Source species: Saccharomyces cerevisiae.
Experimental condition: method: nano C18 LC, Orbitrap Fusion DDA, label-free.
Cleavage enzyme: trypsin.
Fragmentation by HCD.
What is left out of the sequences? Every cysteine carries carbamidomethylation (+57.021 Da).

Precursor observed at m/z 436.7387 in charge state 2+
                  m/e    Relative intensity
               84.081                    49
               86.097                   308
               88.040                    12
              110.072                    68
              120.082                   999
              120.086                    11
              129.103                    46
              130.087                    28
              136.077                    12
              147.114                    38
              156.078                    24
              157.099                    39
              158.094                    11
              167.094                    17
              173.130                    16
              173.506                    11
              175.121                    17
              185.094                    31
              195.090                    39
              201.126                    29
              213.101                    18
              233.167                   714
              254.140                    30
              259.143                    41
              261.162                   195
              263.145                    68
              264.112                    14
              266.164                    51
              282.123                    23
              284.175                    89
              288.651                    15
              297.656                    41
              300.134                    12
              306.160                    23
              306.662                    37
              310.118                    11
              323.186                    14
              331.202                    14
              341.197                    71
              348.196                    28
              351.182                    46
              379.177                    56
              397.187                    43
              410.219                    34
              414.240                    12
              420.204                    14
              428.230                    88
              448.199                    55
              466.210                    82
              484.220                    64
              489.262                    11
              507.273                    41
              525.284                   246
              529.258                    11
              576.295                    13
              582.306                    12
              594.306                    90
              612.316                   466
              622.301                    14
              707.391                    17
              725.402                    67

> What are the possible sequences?
  FLSPSGHK: high

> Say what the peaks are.
84.081 [immonium K-NH3], 86.097 [immonium L/I], 110.072 [immonium H], 120.082 [immonium F], 129.103 [y1-H2O], 130.087 [y1-NH3], 147.114 [y1], 157.099 [internal SP-CO], 167.094 [internal GH-CO], 173.130 [internal LS-CO], 185.094 [internal SP], 195.090 [internal GH], 201.126 [internal LS], 233.167 [a2], 254.140 [y5-H2O 2+], 261.162 [b2], 263.145 [y5 2+], 264.112 [internal SGH-H2O], 266.164 [y2-H2O], 282.123 [internal SGH], 284.175 [y2], 297.656 [y6-H2O 2+], 306.662 [y6 2+], 323.186 [y3-H2O], 341.197 [y3], 348.196 [b3], 379.177 [internal PSGH], 410.219 [y4-H2O], 428.230 [y4], 507.273 [y5-H2O], 525.284 [y5], 594.306 [y6-H2O], 612.316 [y6], 707.391 [y7-H2O], 725.402 [y7]